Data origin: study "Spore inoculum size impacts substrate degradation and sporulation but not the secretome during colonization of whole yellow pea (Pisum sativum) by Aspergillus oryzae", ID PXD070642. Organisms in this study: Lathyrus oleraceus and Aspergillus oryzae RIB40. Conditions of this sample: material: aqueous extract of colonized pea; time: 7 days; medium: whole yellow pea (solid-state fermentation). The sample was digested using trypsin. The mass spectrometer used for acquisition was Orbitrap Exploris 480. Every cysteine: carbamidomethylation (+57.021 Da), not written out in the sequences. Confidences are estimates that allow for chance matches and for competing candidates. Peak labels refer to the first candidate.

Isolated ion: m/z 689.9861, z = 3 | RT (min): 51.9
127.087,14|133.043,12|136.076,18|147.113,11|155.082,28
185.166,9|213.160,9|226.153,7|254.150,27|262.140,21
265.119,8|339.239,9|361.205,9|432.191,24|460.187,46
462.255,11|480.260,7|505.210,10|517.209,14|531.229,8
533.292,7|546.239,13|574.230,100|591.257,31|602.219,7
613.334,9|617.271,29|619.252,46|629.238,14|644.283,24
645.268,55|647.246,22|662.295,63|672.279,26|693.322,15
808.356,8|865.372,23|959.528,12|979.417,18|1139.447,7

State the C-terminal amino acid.
It is lysine (K).

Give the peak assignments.
155.082 = b2; 254.150 = b3; 432.191 = internal-CATV; 865.372 = y8; 262.140 = y2; 979.417 = y9; 136.076 = immonium Y; 693.322 = y6; 127.087 = a2; 133.043 = immonium C(cam); 462.255 = y4; 147.113 = y1; 361.205 = y3; 613.334 = b6-H2O; 808.356 = y7; 1139.447 = y10; 533.292 = y5; 226.153 = a3

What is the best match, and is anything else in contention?
GPVITYLANCNGDCATVDK (99%)

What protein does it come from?
DNA, SC001 (AO090001000221, Q2UNV1, Aspergillus oryzae), residues 106 to 124.

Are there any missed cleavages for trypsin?
Zero.

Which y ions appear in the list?
y1, y2, y3, y4, y5, y6, y7, y8, y9 and y10.

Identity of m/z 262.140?
The peak at m/z 262.140 is the ion y2, which here means the last 2 residues (DK), charge 1+.